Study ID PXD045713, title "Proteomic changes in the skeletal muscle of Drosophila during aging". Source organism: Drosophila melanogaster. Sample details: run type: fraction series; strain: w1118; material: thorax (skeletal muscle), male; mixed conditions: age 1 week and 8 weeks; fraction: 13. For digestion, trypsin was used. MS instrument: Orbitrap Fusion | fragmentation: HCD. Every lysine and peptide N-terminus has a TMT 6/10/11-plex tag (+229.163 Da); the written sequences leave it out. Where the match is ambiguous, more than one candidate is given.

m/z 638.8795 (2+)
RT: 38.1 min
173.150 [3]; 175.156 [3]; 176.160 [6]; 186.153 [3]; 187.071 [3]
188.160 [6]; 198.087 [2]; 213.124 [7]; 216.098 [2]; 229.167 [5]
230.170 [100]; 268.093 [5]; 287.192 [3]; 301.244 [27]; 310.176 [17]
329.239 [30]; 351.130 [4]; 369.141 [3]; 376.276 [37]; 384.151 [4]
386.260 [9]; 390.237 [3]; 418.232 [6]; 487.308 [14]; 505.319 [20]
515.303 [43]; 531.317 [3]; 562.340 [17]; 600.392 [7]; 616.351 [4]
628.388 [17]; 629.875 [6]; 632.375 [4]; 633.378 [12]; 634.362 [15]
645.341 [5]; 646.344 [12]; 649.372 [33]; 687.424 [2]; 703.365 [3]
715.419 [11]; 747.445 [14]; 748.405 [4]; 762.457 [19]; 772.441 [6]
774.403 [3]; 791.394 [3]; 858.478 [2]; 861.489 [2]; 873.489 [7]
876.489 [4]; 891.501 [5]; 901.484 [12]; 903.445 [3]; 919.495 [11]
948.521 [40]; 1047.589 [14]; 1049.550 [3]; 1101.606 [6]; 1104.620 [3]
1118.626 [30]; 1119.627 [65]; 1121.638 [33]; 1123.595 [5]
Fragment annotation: 376.276 is y1, 505.319 is y2, 562.340 is y3, 649.372 is y4, 762.457 is y5, 891.501 is y6, 948.521 is y7, 329.239 is b1, 386.260 is b2, 515.303 is b3, 628.388 is b4, 715.419 is b5, 772.441 is b6, 901.484 is b7, 873.489 is y6-H2O, 301.244 is a1, 487.308 is a3, 600.392 is a4, 687.424 is a5, 629.875 is prec-H2O²⁺, 187.071 is int. GE, 230.170 is cleaved tag
Possible identities: {"VGEISGEK": 0.99}
Mods: only the fixed ones; Error: +0.3 ppm; Explained intensity: 57%; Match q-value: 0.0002; Protein match: Sulfhydryl oxidase (Qsox1, Q7JQR3); Location: 342-349; Taxon: Drosophila melanogaster
Probably co-isolated: GMIDGAEK (2+), giving 418.232 is b2, 531.317 is b3, 633.378 is y4, 646.344 is b4, 703.365 is b5, 748.405 is y5, 774.403 is b6, 861.489 is y6, 903.445 is b7